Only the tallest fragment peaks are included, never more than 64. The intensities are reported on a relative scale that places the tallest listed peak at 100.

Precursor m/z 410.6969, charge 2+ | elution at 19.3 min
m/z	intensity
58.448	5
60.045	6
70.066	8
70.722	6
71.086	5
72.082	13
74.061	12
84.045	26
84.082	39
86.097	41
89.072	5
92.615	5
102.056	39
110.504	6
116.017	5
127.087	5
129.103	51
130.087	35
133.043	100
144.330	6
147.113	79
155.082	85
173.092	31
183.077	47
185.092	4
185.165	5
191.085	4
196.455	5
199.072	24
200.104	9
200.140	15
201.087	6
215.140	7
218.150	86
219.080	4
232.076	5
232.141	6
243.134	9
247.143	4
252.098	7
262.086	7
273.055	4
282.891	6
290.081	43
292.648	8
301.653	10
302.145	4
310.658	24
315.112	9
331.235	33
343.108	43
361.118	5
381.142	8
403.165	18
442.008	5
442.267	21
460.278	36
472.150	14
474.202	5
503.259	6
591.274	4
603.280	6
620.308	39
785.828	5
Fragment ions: 147.113 is y1, 218.150 is y2, 331.235 is y3, 460.278 is y4, 620.308 is y5, 310.658 is y5²⁺, 201.087 is b2, 361.118 is b3, 129.103 is y1-H2O, 130.087 is y1-NH3, 200.140 is y2-H2O, 442.267 is y4-H2O, 603.280 is y5-NH3, 301.653 is y5-H2O²⁺, 302.145 is y5-NH3²⁺, 183.077 is b2-H2O, 343.108 is b3-H2O, 472.150 is b4-H2O, 102.056 is a1, 173.092 is a2, 215.140 is int(EL-CO), 232.076 is int(AC[Carbamidomethyl]), 243.134 is int(EL), 262.086 is int(C[Carbamidomethyl]E-CO), 290.081 is int(C[Carbamidomethyl]E), 403.165 is int(C[Carbamidomethyl]EL), 474.202 is int(AC[Carbamidomethyl]EL), 84.045 is immonium E-H2O, 84.082 is immonium K-NH3, 86.097 is immonium L/I, 133.043 is immonium C(cam)
Peptide matches:
1. EAC[Carbamidomethyl]ELAK (99%)
Explained intensity: 75%
Backbone bonds with an ion: 5 of 6
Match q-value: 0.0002
Protein match: 14-3-3 domain-containing protein (ywhaz, A0A671TNW1)
Taxon: Sparus aurata
Precursor neutral mass: 819.379 Da

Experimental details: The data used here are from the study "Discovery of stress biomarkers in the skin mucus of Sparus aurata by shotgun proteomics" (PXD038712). The sample was sourced from Sparus aurata. The sample: material: skin mucus; treatment: hypoxia. Digestion protease: trypsin. The experiment used Q Exactive as its mass spectrometer.